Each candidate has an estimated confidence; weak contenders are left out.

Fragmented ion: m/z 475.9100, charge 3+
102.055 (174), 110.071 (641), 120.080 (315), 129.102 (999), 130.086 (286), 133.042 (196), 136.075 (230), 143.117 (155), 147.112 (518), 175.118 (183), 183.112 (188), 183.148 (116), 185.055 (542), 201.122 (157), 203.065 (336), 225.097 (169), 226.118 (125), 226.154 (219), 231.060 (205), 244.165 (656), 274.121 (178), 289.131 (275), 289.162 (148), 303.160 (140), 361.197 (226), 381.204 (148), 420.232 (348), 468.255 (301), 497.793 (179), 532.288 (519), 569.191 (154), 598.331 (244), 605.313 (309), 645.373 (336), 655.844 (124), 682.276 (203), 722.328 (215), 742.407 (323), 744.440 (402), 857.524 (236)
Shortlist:
#1 DDNSHLVIC[Carbamidomethyl]KPK, probability 0.99
Mods: carbamidomethylation on C9; Theoretical neutral mass: 1424.7082 Da; Error: -0.0 ppm; Bonds covered: 9 of 11; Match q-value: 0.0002; Neutral mass: 1424.708 Da; Order not fixed by the main ion series: N3-S4, C9-K10
Interpreted peaks:
  129.102 y1-H2O+
  244.165 y2+
  110.071 immonium H
  532.288 y4+
  147.112 y1+
  744.440 y6+
  645.373 y5+
  203.065 a2+
  130.086 y1-NH3+
  289.131 int C[Carbamidomethyl]K
  598.331 y10++
  857.524 y7+
  226.154 y2-H2O+
  231.060 b2+
  682.276 b6+
  133.042 immonium C(cam)
  497.793 y8++
  274.121 int IC[Carbamidomethyl]
  225.097 int SH
  569.191 b5+
  655.844 y11++

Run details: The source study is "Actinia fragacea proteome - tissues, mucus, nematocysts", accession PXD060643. Sample organism: Actinia fragacea. Protease for the digest: trypsin. The mass spectrometer was Q Exactive HF.